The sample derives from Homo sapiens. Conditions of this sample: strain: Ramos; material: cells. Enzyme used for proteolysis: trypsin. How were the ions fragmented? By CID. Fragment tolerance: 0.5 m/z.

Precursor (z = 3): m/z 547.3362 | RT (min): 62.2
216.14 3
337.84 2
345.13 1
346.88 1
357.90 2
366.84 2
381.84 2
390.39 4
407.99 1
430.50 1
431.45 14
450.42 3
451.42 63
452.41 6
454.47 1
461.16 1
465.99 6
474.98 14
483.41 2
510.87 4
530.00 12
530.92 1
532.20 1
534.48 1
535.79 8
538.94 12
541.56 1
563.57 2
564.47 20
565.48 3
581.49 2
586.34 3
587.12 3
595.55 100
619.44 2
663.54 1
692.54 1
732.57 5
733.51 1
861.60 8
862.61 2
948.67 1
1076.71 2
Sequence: (tmtpro)-NLSLESQIK(tmtpro), 0.99
Mods: a TMTpro tag on the N-terminus and a TMTpro tag on K9
Calculated monoisotopic mass: 1638.9802 Da
Precursor mass error: +4.0 ppm
Share of listed intensity explained: 86%
Bonds covered: 6 of 8
Protein match: ORC ubiquitin ligase 1 (OBI1, Q5W0B1)
Residues: 117-125
Protein's organism: Homo sapiens
Observed mass: 1638.987 Da
Ions assigned: b4-H2O 2+ (357.90); b4 2+ (366.84); y4 2+ (390.39); b5 2+ (431.45); y1 (451.42); y1 13C (452.41); b6-H2O 2+ (465.99); b6 2+ (474.98); b7-H2O 2+ (530.00); b7 2+ (538.94); y2 (564.47); y2 13C (565.48); b8-H2O 2+ (586.34); b8 2+ (595.55); b3 (619.44); b4 (732.57); b4 13C (733.51); b5 (861.60); b5 13C (862.61); b7 (1076.71)